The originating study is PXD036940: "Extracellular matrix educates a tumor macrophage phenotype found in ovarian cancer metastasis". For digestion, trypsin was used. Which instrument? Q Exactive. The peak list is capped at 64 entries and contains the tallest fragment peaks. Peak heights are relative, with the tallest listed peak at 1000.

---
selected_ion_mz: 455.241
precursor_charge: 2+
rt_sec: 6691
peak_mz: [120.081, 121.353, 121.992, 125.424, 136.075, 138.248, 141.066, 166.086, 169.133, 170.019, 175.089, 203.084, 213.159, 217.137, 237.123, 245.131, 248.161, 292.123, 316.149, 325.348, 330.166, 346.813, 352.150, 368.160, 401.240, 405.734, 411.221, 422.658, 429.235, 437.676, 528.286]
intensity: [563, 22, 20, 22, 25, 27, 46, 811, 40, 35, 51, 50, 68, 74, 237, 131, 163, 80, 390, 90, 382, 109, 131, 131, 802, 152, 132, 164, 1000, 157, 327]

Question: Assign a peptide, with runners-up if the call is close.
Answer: ITDVIMAF (0.98)

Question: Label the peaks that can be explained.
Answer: 166.086 [y1] | 237.123 [y2] | 368.160 [y3] | 330.166 [b3] | 429.235 [b4] | 411.221 [b4-H2O] | 401.240 [a4] | 175.089 [int(MA-CO)] | 203.084 [int(MA)] | 213.159 [int(VI)] | 217.137 [int(IM-CO)] | 245.131 [int(IM)] | 316.149 [int(TDV)] | 120.081 [Imm-F]

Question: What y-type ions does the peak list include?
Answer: y1, y2 and y3.

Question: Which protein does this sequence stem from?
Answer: Myosin-11 (MYH11, P35749), residues 786 to 793.